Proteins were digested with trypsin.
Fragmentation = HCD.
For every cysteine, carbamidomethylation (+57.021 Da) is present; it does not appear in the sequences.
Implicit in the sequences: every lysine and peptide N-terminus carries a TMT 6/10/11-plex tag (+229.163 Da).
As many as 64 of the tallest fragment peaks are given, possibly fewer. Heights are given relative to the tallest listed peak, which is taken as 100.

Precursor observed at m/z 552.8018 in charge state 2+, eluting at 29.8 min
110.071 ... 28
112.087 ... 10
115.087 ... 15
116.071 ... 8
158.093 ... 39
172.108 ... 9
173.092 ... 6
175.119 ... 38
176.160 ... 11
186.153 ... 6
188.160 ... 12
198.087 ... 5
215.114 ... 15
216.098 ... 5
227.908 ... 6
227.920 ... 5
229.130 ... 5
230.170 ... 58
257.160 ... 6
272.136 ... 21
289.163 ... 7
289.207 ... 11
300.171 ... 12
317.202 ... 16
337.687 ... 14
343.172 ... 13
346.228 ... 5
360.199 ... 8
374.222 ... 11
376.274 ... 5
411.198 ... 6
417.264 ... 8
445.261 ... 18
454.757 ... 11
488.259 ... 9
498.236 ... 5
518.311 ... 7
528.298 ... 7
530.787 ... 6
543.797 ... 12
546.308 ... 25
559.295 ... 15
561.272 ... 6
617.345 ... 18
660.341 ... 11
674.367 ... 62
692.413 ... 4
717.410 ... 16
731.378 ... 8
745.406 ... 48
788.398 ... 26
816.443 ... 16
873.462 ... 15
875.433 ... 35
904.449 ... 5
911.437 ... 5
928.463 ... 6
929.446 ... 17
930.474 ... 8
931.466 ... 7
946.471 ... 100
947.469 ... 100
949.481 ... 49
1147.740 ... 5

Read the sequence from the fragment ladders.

Neutral mass 1103.589 Da (precursor m/z 552.8018, 2+).

y-ion series, C-terminus onward, starting at 19.018 (water plus a proton):
y1 175.119: +156.101 = R
y 289.163: +114.044 = maybe N, or G + G
y 360.199: +71.036 = A
y 488.259: +128.060 = perhaps Q, or A + G (order unknown)
y 559.295: +71.036 = A
y 660.341: +101.046 = T
y 731.378: +71.037 = A
y 788.398: +57.020 = G
Gap between the last y ion and the whole peptide (MH+): 316.20 = S with the terminal +229.16

In the b series, reading runs from the N-terminus and begins at a proton (1.007):
b1 317.202: +316.195 = S with the terminal +229.16
b2 374.222: +57.020 = G
b3 445.261: +71.039 = A
b4 546.308: +101.047 = T
b5 617.345: +71.037 = A
b6 674.367: +57.022 = G
b7 745.406: +71.039 = A
b8 816.443: +71.037 = A
b9 873.462: +57.019 = G
Step from the final b ion to the whole peptide (MH+ - H2O): 213.12 = perhaps G + R, or N + V (order unknown)

Across the two ladders, b 873.462 to the complement of y 175.119: 57.02 = G

Matched to SGATAGAAGGR, 1103.589 Da calc.

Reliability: 0.99
Fragment assignments: 112.087 is immonium R-NH3; 158.093 is y1-NH3; 173.092 is int AT; 175.119 is y1; 215.114 is y2-NH3; 230.170 is cleaved tag; 272.136 is y3-NH3; 289.163 is y3; 289.207 is a1; 317.202 is b1; 343.172 is y4-NH3; 346.228 is a2; 360.199 is y4; 374.222 is b2; 417.264 is a3; 445.261 is b3; 488.259 is y6; 518.311 is a4; 528.298 is b4-H2O; 543.797 is parent-H2O^2; 546.308 is b4; 559.295 is y7; 617.345 is b5; 660.341 is y8; 674.367 is b6; 717.410 is a7; 731.378 is y9; 745.406 is b7; 788.398 is y10; 816.443 is b8; 873.462 is b9